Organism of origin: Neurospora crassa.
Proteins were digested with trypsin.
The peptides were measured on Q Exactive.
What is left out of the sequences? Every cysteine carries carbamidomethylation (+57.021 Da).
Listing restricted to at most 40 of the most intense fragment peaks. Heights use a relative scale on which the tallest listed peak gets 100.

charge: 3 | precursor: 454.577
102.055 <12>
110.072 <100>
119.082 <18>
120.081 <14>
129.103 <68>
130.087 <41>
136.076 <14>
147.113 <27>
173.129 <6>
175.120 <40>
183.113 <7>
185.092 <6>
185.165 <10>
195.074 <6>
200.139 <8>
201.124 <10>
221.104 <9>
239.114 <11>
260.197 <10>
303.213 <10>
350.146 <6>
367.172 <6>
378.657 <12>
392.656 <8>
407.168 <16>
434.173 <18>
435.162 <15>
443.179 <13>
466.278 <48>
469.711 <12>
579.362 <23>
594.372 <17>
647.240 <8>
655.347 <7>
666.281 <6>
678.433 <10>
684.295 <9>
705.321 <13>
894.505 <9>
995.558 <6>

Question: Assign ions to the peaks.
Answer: 110.072 [immonium H] | 136.076 [immonium Y] | 175.120 [y1] | 221.104 [HT-H2O internal] | 239.114 [HT internal] | 303.213 [y2] | 350.146 [b3-NH3] | 367.172 [b3] | 466.278 [y3] | 579.362 [y4] | 666.281 [b6-H2O] | 678.433 [y5] | 684.295 [b6] | 894.505 [y7] | 995.558 [y8]

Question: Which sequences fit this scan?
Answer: TQHTTDVIYKR
Confidence in the match: firm

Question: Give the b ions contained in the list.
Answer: b3 and b6.